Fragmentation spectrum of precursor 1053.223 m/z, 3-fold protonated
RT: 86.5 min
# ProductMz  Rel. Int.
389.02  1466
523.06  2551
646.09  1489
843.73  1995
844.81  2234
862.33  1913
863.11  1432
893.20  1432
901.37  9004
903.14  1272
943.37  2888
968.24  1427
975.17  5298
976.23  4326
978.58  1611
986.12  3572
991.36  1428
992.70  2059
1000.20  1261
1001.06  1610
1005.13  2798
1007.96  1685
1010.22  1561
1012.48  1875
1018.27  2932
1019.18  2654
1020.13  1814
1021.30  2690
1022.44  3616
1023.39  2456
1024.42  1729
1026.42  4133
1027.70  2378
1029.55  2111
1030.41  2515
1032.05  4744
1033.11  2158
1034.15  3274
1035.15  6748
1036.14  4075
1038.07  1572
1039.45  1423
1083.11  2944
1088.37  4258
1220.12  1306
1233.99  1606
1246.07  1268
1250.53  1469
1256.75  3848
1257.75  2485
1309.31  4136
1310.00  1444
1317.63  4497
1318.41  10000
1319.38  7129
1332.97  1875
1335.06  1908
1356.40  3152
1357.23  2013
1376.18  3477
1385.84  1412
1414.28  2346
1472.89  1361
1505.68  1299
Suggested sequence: VNVPIPAQYLNFDPNTGAGTIIDTGTVLTR, 0.90
PTMs: none; Calculated monoisotopic mass: 3156.6455 Da; Share of listed intensity explained: 43%; Bond coverage: 11 of 29; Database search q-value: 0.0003; Neutral mass: 3156.647 Da; Residues the ladder does not order: V1-N2, V3-I5, P6-A7, Q8-L10, N11-F12, P14-G17, A18-T20, D23-T24, G25-V27, L28-R30
Annotated peaks: y_3 = 389.02; b_5 = 523.06; y_6 = 646.09; y_17 2+ = 843.73; y_8 = 862.33; y_18 2+ = 901.37; y_9 or y_19 2+ = 975.17; b_20-H2O 2+ = 1026.42; y_20 2+ = 1032.05; b_20 2+ = 1035.15; b_21-H2O 2+ = 1083.11; y_10 = 1088.37; y_23 2+ = 1233.99; b_24 2+ = 1256.75; y_13 = 1317.63; y_25 2+ = 1318.41; b_12 = 1356.40; b_12 M+1 = 1357.23; b_27-H2O 2+ = 1376.18; y_28 2+ = 1472.89

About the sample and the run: Digested with trypsin. Ion dissociation was performed by CID. Expect fragment mass errors of up to 0.5 m/z.